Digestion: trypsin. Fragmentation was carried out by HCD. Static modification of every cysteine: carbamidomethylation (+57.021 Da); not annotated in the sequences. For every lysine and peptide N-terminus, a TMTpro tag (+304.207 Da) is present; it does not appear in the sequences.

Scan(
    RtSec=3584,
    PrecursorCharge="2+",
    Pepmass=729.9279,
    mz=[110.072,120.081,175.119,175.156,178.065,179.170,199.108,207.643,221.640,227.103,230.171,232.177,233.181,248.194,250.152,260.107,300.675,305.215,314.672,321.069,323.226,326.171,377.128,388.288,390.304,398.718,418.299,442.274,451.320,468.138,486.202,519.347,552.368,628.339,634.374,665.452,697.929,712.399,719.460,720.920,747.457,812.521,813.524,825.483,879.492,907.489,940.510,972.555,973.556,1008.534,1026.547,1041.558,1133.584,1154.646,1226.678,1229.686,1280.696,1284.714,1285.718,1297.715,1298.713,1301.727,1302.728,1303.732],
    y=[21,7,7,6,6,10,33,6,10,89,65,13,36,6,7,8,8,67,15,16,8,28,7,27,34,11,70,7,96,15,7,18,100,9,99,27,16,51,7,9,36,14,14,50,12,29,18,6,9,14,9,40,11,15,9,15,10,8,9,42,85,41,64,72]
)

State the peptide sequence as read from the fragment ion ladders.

Taking the precursor at m/z 729.9279 with its charge of 2+, we get a neutral mass of 1457.841 Da.

y fragments, read from the C-terminus, starting with one water and one proton (19.018):
y1 451.320: +432.302 = K(+304.21)
y2 552.368: +101.048 = T
y3 712.399: +160.031 = C(+57.02)
y4 825.483: +113.084 = L/I
y5 940.510: +115.027 = D
y6 1041.558: +101.048 = T
The gap from the last y ion to the whole peptide (MH+) is 417.29, which corresponds to L/I with the terminal +304.21

b series, N-terminal end first, starting from the mass of a proton (1.007):
b1 418.299: +417.292 = L/I with the terminal +304.21
b2 519.347: +101.048 = T
b3 634.374: +115.027 = D
b4 747.457: +113.083 = L/I
b5 907.489: +160.032 = C(+57.02)
b6 1008.534: +101.045 = T
Gap from the last b ion to MH+ - H2O: 432.30 = K(+304.21)

LTDLCTK, calculated mass 1457.841 Da, is the peptide that was matched. Caveat: nothing in these steps tells L from I.

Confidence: 0.99
Fragment ions:
ion	m/z
intact tag	305.215
a1	390.304
b1	418.299
y1	451.320
b2	519.347
y2	552.368
b3	634.374
y3	712.399
a4	719.460
prec-H2O²⁺	720.920
b4	747.457
y4	825.483
a5	879.492
b5	907.489
y5	940.510
b6	1008.534
y6	1041.558